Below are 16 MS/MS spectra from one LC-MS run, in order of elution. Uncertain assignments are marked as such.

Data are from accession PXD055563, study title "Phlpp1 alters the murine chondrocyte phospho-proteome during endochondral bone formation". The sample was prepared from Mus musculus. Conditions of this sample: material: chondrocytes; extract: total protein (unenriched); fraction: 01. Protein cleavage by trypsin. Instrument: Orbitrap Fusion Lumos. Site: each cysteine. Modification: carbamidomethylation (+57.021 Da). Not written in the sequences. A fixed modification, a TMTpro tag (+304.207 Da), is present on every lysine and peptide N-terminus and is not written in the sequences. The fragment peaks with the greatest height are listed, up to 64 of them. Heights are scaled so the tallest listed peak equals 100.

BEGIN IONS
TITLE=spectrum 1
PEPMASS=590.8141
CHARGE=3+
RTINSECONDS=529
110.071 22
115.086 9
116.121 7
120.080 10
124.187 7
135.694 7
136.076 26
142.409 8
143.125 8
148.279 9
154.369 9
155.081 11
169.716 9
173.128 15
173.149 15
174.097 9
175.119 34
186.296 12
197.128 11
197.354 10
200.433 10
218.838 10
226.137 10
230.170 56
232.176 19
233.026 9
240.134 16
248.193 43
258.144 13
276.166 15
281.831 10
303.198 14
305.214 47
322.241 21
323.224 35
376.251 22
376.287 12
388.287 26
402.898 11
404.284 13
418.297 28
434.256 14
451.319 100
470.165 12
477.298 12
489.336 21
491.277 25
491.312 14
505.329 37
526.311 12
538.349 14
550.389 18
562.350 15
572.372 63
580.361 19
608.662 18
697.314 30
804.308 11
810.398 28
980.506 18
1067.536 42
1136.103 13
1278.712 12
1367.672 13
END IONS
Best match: no reliable match

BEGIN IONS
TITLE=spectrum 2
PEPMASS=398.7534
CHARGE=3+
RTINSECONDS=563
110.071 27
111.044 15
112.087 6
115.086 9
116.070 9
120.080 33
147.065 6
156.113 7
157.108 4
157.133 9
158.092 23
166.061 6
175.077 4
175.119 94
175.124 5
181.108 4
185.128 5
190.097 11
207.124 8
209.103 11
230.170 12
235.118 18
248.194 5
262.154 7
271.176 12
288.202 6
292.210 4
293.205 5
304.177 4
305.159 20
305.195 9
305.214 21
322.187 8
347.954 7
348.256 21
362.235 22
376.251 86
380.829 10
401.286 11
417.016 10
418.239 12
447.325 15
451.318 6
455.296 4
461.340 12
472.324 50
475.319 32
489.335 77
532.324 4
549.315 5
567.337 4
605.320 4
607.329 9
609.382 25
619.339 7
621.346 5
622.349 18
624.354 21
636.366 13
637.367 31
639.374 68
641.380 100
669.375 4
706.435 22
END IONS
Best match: unidentified

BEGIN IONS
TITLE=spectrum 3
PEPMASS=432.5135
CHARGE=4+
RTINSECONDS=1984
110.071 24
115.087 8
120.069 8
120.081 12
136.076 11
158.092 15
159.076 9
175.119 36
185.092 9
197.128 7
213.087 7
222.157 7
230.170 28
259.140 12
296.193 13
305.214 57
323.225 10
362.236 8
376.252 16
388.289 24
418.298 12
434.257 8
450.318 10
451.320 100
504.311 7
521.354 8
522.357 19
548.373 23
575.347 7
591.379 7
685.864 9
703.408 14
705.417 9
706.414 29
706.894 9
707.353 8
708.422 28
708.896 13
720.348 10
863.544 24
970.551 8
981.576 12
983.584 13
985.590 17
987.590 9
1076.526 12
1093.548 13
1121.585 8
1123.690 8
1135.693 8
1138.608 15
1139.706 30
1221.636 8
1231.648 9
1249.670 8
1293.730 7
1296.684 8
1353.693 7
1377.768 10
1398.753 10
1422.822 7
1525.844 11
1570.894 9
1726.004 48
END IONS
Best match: no confident match

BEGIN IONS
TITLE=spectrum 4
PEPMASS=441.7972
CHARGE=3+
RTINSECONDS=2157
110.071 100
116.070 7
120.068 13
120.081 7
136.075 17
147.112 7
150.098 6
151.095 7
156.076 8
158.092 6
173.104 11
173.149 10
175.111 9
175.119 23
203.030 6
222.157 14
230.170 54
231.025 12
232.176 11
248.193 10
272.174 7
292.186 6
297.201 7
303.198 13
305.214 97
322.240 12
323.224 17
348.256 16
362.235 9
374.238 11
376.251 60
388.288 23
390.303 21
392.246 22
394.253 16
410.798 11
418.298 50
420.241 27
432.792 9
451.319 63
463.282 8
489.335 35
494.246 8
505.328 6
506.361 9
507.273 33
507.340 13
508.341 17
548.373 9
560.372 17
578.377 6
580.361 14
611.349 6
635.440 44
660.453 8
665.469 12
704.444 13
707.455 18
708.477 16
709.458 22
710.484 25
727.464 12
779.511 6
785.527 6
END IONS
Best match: no confident match

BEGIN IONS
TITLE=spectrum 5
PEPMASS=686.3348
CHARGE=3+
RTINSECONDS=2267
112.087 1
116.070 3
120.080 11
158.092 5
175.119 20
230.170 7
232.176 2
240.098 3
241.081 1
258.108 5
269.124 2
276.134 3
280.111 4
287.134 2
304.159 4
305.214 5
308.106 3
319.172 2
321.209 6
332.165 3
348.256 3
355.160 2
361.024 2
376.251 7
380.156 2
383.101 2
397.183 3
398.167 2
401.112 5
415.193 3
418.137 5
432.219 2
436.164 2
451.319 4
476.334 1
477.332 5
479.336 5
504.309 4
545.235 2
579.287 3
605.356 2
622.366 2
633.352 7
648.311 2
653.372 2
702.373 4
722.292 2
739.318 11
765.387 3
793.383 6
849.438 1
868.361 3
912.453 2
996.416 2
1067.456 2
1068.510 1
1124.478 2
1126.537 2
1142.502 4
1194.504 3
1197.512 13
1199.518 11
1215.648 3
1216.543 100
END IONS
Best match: not identified
Part of the spectrum fits: AQECFQER [z=2] - 175.119: y1 | 304.159: y2 | 432.219: y3 | 504.309: b2 | 579.287: y4 | 633.352: b3 | 739.318: y5 | 793.383: b4 | 868.361: y6 | 996.416: y7 | 1068.510: b6

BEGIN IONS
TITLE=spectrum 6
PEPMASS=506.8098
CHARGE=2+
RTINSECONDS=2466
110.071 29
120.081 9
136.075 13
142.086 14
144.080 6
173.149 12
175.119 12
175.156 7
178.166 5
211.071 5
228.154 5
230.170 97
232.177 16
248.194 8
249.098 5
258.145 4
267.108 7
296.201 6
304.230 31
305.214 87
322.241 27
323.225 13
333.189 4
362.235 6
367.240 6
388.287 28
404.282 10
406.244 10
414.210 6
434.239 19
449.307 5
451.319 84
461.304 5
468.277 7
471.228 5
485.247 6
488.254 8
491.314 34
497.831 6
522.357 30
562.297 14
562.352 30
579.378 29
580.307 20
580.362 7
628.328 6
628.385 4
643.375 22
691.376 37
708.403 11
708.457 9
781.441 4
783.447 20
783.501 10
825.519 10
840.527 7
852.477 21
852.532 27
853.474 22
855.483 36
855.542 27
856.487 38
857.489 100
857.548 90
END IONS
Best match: not identified

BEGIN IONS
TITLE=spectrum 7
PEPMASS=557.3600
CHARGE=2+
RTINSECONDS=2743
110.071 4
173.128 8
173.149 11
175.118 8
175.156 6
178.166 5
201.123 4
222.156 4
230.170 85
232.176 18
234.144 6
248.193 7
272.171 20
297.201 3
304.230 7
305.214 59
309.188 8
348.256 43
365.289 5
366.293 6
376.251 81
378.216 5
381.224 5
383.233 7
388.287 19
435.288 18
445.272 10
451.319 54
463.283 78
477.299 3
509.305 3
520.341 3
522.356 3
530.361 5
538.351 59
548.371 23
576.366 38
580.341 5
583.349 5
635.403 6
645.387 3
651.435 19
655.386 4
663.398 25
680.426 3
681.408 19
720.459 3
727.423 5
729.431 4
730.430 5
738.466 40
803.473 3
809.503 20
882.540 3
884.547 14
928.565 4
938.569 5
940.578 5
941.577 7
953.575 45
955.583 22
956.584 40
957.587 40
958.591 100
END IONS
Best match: no peptide assigned

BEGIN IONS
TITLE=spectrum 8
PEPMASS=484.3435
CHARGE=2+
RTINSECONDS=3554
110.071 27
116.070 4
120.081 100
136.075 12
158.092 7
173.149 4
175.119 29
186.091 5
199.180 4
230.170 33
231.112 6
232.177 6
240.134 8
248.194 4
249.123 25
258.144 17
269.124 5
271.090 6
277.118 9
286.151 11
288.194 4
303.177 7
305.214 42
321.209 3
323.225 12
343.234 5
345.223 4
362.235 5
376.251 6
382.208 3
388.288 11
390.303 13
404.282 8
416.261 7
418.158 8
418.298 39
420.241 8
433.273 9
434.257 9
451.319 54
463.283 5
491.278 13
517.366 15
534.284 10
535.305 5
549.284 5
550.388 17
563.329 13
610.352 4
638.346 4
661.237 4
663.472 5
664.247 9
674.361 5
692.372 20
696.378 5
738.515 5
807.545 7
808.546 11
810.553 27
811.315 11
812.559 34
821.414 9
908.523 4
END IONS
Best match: no confident match

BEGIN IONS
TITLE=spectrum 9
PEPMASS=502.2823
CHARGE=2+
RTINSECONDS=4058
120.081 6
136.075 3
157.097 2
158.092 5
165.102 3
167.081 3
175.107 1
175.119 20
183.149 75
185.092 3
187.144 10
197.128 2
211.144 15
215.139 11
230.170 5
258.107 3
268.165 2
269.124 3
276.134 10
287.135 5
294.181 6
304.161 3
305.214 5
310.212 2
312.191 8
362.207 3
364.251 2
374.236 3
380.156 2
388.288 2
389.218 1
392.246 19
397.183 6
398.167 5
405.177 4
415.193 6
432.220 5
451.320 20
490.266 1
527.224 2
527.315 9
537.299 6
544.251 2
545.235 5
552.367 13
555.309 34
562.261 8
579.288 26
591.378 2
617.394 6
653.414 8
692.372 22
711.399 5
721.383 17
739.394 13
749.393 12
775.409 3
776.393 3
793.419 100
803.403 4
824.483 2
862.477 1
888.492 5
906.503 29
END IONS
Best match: not identified

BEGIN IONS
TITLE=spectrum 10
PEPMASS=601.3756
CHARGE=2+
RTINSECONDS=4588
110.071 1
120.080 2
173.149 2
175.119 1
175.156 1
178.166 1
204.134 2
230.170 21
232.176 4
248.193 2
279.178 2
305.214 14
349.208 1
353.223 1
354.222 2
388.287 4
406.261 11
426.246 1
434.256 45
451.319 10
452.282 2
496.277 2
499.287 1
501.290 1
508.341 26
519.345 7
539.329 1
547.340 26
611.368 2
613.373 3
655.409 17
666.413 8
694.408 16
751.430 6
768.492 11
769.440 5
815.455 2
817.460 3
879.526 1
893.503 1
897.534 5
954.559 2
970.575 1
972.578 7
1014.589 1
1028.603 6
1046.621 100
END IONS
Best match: no reliable match

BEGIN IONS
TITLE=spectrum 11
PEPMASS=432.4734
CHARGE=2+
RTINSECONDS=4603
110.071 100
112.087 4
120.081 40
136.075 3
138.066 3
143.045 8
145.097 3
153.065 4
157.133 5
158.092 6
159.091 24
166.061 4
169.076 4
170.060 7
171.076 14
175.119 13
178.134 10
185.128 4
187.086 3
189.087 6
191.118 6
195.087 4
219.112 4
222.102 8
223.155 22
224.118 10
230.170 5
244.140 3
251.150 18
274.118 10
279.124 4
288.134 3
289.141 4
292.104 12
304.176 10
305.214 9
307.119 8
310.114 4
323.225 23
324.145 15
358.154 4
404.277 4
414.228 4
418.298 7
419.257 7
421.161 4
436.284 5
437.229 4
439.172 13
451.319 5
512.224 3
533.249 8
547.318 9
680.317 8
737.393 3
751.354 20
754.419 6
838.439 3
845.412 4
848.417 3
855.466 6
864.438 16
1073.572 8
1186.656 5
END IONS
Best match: no reliable match

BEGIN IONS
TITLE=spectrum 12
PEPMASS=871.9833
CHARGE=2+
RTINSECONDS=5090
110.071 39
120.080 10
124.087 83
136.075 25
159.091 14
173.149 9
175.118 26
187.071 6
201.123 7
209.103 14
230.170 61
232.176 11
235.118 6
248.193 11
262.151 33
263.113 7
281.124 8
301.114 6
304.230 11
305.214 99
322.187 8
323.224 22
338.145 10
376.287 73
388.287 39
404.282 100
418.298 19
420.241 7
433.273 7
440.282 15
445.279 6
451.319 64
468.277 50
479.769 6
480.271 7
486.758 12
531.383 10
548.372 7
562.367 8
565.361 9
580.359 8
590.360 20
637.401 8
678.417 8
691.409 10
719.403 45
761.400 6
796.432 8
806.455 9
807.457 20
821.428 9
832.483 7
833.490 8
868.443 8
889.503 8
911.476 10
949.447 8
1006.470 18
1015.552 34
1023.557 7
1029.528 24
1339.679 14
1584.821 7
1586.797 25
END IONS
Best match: no reliable match

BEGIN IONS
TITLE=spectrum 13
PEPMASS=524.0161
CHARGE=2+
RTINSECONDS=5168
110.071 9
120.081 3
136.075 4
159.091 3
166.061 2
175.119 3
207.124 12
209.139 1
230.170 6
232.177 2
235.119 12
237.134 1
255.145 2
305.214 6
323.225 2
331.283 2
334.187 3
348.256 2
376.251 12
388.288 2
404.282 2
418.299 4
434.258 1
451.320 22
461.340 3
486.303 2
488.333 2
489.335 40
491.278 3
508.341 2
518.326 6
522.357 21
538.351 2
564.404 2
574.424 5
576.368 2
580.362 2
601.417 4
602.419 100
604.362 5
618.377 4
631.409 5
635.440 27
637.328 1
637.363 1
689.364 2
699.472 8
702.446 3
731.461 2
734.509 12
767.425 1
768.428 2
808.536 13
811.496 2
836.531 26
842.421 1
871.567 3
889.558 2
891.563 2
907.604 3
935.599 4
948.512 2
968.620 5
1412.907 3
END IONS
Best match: no reliable match
Part of the spectrum fits: IIPAHVIAK [z=3] - 451.320: y1 | 522.357: y2 | 635.440: y3 | 699.472: b4 | 734.509: y4 | 836.531: b5 | 871.567: y5 | 935.599: b6

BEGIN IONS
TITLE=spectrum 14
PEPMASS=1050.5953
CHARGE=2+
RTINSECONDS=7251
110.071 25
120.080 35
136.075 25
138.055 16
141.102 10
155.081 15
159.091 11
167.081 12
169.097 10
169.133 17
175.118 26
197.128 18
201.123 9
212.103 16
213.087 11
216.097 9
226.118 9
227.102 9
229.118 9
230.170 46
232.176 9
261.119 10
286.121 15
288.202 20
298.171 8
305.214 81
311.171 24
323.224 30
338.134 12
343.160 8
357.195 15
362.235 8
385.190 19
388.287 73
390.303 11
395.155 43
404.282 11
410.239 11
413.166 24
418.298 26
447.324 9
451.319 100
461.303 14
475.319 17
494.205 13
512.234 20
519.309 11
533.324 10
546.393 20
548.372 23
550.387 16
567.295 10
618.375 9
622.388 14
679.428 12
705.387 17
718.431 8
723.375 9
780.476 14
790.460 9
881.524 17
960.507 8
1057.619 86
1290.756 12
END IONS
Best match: no confident match

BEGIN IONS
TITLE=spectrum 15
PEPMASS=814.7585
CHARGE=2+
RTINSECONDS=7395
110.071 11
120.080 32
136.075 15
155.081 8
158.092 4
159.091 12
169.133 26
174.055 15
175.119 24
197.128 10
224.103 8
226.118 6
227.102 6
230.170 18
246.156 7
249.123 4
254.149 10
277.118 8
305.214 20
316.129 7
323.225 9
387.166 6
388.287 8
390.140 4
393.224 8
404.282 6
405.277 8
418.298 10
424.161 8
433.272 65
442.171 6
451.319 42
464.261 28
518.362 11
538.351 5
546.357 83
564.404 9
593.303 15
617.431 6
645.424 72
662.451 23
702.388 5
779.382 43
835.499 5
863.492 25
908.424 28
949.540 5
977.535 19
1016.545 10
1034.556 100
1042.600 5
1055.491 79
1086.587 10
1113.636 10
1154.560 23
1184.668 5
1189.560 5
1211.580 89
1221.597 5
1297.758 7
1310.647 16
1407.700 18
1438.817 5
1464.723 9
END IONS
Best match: unidentified

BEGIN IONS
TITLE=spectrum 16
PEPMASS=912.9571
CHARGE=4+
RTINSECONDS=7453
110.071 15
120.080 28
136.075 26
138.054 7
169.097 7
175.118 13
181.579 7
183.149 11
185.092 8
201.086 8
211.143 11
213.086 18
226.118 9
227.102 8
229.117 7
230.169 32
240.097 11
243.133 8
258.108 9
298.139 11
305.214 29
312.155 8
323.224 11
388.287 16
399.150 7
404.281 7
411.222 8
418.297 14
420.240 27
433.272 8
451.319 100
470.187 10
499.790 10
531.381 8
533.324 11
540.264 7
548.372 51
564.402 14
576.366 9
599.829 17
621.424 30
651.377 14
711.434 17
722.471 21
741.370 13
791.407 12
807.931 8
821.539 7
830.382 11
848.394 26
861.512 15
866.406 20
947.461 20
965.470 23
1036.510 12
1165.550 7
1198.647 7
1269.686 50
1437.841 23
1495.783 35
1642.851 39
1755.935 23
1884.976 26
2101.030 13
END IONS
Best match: DEESTVAETDVIDMVPAELEMESIYPK
Chance of being right: 0.90
Not ruled out: -
Mods: only the fixed ones | Cleavages seen: 8 of 26 | Species: Mus musculus | Order not shown by the fragments: E2-T5, T9-I24
Peaks accounted for: 451.319: y1 | 548.372: y2 | 305.214: tag ion | 420.240: b1 | 136.075: immonium Y | 848.394: b5-H2O | 965.470: b6 | 866.406: b5 | 947.461: b6-H2O | 711.434: y3 | 1036.510: b7 | 298.139: int(PAE) | 411.222: int(PAEL) | 540.264: int(PAELE) | 1165.550: b8
Looks chimeric with: QFAPIHAEAPEFIEM[+15.9949]SVEQEILVTGIK [z=4] - 564.402: y2 | 621.424: y3 | 651.377: b3 | 722.471: y4 | 821.539: y5 | 861.512: b5 | 1198.647: b8 | 1269.686: b9 | 1495.783: b11 | 1642.851: b12 | 1755.935: b13 | 1884.976: b14